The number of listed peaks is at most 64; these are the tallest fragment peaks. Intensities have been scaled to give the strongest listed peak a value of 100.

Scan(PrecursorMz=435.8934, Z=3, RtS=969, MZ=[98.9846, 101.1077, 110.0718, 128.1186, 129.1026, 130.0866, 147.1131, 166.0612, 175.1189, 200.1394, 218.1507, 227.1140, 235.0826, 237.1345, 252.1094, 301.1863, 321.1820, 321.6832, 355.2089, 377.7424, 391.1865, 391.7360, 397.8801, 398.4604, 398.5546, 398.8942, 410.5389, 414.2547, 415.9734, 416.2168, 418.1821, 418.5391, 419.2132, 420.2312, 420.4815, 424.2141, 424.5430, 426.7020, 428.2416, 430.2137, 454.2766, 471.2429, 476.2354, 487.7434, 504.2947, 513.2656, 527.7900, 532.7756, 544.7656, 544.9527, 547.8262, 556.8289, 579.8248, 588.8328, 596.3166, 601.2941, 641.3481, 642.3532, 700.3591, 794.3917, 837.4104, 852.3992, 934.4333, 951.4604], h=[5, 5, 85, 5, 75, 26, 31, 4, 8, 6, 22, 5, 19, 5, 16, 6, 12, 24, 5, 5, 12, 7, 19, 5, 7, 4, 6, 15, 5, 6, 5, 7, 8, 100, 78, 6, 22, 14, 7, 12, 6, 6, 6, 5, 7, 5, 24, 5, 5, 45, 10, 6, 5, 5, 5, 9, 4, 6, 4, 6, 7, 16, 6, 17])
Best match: NHIRTDDVHAK
ID confidence: 0.99
Runners-up: none
Chemical formula: C54H88N20O18; Monoisotopic mass: 1304.6585 Da; Precursor mass error: -0.1 ppm; Share of listed intensity explained: 45%; Backbone bonds with an ion: 7 of 10; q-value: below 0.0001; Protein match: ATP-dependent RNA helicase DDX1 (Ddx1, Q91VR5); Species: Mus musculus; Precursor neutral mass: 1304.658 Da; Residues whose order the peaks leave open: R4-D7
Peak assignments:
- 147.1131: y1 +K
- 218.1507: y2 +A
- 355.2089: y3 +H
- 454.2766: y4 +V
- 471.2429: y8++
- 527.7900: y9++ +I
- 596.3166: y10++ +H
- 397.8801: y10+++
- 252.1094: b2 +NH
- 852.3992: b7
- 426.7020: b7++
- 951.4604: b8 +V
- 476.2354: b8++
- 544.7656: b9++ +H
- 129.1026: y1-H2O
- 130.0866: y1-NH3
- 200.1394: y2-H2O
- 235.0826: b2-NH3
- 934.4333: b8-NH3
- 430.2137: parent-NH3+++
- 101.1077: imm K
- 110.0718: imm H

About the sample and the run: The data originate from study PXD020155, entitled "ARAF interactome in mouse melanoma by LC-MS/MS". organism=Mus musculus. Sample conditions: strain: NRAS-mutated mouse melanoma cells; material: cultured melanoma cells; medium: HAM F-12 with 10% fetal bovine serum; extract: anti-ARAF immunoprecipitation, on-bead tryptic digest. Proteins were cut into peptides with trypsin. Mass spectrometer Q Exactive HF-X, fragmentation HCD.